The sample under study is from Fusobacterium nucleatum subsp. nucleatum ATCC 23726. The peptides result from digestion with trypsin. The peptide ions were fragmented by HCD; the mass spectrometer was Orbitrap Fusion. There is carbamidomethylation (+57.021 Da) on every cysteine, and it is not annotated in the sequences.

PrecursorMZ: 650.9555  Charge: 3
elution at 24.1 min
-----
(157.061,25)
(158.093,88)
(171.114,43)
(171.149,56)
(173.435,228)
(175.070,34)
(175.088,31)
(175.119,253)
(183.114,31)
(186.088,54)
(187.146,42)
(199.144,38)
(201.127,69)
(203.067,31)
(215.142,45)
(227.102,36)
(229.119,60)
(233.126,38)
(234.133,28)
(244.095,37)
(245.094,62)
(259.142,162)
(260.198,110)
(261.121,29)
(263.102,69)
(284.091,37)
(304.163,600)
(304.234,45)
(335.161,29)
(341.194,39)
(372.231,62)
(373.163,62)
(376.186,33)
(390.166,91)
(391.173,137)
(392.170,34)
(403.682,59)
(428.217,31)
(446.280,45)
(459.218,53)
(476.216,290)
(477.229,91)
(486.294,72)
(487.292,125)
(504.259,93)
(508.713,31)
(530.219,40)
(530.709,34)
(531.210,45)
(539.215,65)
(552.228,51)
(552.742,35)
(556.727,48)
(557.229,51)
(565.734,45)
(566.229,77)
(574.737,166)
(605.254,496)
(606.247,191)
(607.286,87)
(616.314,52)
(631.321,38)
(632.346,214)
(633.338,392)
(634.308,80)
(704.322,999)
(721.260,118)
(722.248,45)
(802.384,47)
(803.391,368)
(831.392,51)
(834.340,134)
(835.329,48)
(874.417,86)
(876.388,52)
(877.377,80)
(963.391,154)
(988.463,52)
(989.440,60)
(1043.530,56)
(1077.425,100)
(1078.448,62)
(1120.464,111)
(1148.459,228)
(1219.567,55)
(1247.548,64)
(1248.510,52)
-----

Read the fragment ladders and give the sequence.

Taking the precursor at m/z 650.9555 with its charge of 3+, we get a neutral mass of 1949.845 Da.

y series, read from the C-terminus, beginning at water plus a proton (19.018):
y1 175.119: +156.101 = R
y2 304.163: +129.044 = E
y4 476.216: +172.053 = a gap (could be D + G, in either order)
y5 605.254: +129.038 = E
y6 704.322: +99.068 = V
y7 803.391: +99.069 = V
y8 874.417: +71.026 = A
y9 988.463: +114.046 = N
From: last y ion; to: whole peptide (MH+); difference: 962.39 = unidentified residues

The b series is read from the N-terminus and starts from a proton (1.007):
b2 175.070: +174.063 = possibly S + S
b? 721.260: +546.190 = unidentified residues
b? 834.340: +113.080 = L/I
b? 963.391: +129.051 = E
b? 1077.425: +114.034 = N
b? 1148.459: +71.034 = A

Partial sequence: [174.063 Da][546.190 Da]LENAVVE[172.053 Da]ER. Mass does not tell L from I, so L stands for either.

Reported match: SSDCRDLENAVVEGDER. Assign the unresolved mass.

Gap 174.063 -> SS (174.064)
Gap 546.190 -> DC(cam)RD (546.186)
Gap 172.053 -> GD (172.048)
Whole peptide: calculated 1949.838 Da, measured 1949.845.

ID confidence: 0.99
Matched peaks: 704.32 y(6), 304.16 y(2), 605.25 y(5), 803.39 y(7), 476.22 y(4), 175.12 y(1), 1148.46 b(10), 574.74 b(10)++, 963.39 b(8), 834.34 b(7), 721.26 b(6), 1120.46 a(10), 1077.43 b(9), 158.09 y(1)-NH3, 607.29 y(11)-NH3++, 874.42 y(8), 566.23 b(10)-NH3++, 539.22 b(9)++, 1247.55 b(11), 229.12 internal DL, 171.15 internal VV-CO, 186.09 internal NA, 988.46 y(9), 831.39 y(14)++, 565.73 b(10)-H2O++, 531.21 b(9)-NH3++ 13C, 171.11 internal AV, 530.22 b(9)-H2O++, 199.14 internal VV, 244.10 internal EN, 530.71 b(9)-NH3++, 175.07 b(2), 428.22 internal LENA, 203.07 internal SD, 157.06 b(2)-H2O